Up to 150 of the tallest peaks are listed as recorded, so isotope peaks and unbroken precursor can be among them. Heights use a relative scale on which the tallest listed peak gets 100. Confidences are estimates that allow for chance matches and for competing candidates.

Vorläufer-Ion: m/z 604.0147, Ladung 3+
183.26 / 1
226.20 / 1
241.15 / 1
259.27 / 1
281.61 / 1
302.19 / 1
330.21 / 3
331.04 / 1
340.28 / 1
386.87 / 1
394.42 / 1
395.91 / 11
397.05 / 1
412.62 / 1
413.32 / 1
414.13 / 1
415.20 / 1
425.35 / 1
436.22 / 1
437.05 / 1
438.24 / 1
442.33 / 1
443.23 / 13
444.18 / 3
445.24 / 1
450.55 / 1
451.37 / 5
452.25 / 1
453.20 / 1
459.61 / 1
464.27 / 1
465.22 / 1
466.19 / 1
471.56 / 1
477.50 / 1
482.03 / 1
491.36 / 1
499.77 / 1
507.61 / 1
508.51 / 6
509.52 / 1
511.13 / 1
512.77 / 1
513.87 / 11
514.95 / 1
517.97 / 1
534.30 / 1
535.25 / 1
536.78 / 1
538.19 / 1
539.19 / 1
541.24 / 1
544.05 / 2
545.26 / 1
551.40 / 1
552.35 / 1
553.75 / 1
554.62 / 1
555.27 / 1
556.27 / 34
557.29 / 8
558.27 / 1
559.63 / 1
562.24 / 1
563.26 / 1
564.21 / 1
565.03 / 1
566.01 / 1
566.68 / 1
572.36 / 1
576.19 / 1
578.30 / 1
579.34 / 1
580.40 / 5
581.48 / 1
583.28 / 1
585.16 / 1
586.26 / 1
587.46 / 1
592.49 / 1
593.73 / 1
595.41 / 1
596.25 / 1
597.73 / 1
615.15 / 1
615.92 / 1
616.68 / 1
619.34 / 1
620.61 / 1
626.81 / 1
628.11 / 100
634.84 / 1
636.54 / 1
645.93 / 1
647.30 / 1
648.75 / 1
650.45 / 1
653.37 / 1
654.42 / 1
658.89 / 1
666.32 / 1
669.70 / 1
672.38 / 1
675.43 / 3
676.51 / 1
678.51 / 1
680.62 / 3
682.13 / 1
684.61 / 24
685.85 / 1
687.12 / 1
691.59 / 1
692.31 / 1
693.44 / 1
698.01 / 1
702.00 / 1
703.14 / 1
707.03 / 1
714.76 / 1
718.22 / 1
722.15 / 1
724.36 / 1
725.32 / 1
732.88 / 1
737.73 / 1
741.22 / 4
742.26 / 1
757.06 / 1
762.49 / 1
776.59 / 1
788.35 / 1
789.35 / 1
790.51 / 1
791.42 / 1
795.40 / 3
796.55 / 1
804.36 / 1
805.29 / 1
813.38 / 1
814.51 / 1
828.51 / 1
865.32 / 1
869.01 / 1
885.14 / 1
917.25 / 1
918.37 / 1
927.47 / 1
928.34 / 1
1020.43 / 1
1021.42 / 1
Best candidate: [+42.0106]-TDALLPAAPQPLEK[+304.2071]
Certainty: secure, 99%
Chemical formula: C76[13C]7H137N17[15N]2O25 | Precursor mass error: +0.8 ppm | Bonds covered: 8 of 13 | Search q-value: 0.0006 | Observed mass: 1809.022 Da | Residues the ladder does not order: T1-A3, P6-A7, P9-Q10, P11-L12
Fragment annotation: 451.37 is y1 +K[+304.2071]; 580.40 is y2 +E; 395.91 is y4++ +PL; 508.51 is y6++ +PQ; 544.05 is y7++ +A; 628.11 is y9++ +PA; 684.61 is y10++ +L; 741.22 is y11++ +L; 330.21 is b3 +[+42.0106]-TDA; 443.23 is b4 +L; 556.27 is b5 +L; 795.40 is b8 +PAA; 680.62 is b13++; 444.18 is b4 iso1; 452.25 is y1 iso1; 557.29 is b5 iso1; 581.48 is y2 iso1; 796.55 is b8 iso1

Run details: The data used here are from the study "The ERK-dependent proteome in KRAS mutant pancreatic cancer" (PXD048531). The sample material stems from Homo sapiens. Proteolytic enzyme: trypsin. Run on Orbitrap Fusion Lumos, fragmented with CID. Fragment m/z values are accurate only to about 0.5.